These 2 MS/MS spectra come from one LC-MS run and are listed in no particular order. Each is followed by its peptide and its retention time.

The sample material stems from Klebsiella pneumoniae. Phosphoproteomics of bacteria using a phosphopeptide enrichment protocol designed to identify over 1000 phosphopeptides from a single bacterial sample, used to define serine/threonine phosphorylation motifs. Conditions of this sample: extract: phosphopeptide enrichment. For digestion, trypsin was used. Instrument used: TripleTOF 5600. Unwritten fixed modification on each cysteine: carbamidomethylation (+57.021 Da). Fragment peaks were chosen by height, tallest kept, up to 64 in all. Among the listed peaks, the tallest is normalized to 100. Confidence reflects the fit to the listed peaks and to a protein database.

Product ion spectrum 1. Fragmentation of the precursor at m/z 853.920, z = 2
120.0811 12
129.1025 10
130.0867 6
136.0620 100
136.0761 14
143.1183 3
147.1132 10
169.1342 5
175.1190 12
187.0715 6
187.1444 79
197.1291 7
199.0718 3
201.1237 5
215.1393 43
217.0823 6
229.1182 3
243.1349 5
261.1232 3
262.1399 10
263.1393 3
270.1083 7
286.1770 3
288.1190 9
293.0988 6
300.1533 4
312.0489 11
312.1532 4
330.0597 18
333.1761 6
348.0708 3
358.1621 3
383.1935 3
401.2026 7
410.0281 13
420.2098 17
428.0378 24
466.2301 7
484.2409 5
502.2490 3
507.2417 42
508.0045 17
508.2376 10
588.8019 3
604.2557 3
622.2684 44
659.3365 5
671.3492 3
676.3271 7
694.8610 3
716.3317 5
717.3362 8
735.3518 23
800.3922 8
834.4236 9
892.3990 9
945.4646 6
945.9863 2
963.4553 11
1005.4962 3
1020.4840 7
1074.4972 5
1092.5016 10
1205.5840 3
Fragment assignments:
  147.1132 y1 +K
  262.1399 y2 +D
  333.1761 y3 +A
  420.2098 y4 +S
  507.2417 y5 +S
  622.2684 y6 +N[Deamidated]
  735.3518 y7 +L
  834.4236 y8 +V
  963.4553 y9 +E
  1092.5016 y10 +E
  1205.5840 y11 +L
  215.1393 b2 +TL
  286.1770 b3 +A
  401.2026 b4 +D
  502.2490 b5 +T
  129.1025 y1-H2O
  130.0867 y1-NH3
  604.2557 y6-H2O
  717.3362 y7-H2O
  945.4646 y9-H2O
  1074.4972 y10-H2O
  197.1291 b2-H2O
  383.1935 b4-H2O
  484.2409 b5-H2O
  187.1444 a2
  187.0715 internal-AD
  199.0718 internal-DT-H2O
  201.1237 internal-EV-CO
  217.0823 internal-DT
  229.1182 internal-EV
  243.1349 internal-LE
  270.1083 internal-ADT-H2O
  288.1190 internal-ADT
  300.1533 internal-LAD
  358.1621 internal-EEV
Best candidate: TLADTLEEVLN[Deamidated]SSADK
Posterior probability: 0.99
Recorded at 66.5 min

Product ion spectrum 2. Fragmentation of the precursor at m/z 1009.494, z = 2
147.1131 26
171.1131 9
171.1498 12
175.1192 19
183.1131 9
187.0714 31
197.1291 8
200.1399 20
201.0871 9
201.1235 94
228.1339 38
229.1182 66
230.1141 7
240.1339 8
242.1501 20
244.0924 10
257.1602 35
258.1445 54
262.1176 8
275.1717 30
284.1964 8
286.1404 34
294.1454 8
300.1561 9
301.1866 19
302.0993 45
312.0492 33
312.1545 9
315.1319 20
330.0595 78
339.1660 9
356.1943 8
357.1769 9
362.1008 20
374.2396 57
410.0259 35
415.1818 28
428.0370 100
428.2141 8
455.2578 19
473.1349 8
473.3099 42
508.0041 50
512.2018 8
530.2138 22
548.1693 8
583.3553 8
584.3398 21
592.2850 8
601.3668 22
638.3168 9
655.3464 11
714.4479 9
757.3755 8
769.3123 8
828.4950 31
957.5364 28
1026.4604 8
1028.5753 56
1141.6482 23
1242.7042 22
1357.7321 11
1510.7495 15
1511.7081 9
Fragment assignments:
  147.1131 y1 +K
  275.1717 y2 +Q
  374.2396 y3 +V
  473.3099 y4 +V
  601.3668 y5 +Q
  714.4479 y6 +L
  828.4950 y7 +N
  957.5364 y8 +E
  1028.5753 y9 +A
  1141.6482 y10 +L
  1242.7042 y11 +T
  1357.7321 y12 +D
  229.1182 b2 +DL
  286.1404 b3 +G
  415.1818 b4 +E
  530.2138 b5 +D
  257.1602 y2-H2O
  584.3398 y5-NH3
  512.2018 b5-H2O
  201.1235 a2
  258.1445 a3
  171.1131 internal-LG
  187.0714 internal-GE
  200.1399 internal-NL-CO
  201.0871 internal-AE
  228.1339 internal-NL
  242.1501 internal-LQ
  244.0924 internal-EN
  300.1561 internal-LGE
  302.0993 internal-GED
  315.1319 internal-AEN
  339.1660 internal-ENL-H2O
  356.1943 internal-NLQ
  357.1769 internal-ENL
  362.1008 internal-DMD
  428.2141 internal-LAEN
  455.2578 internal-NLQV
Best candidate: DLGEDMDTLAENLQVVQK
Posterior probability: 0.99
Recorded at 68.3 min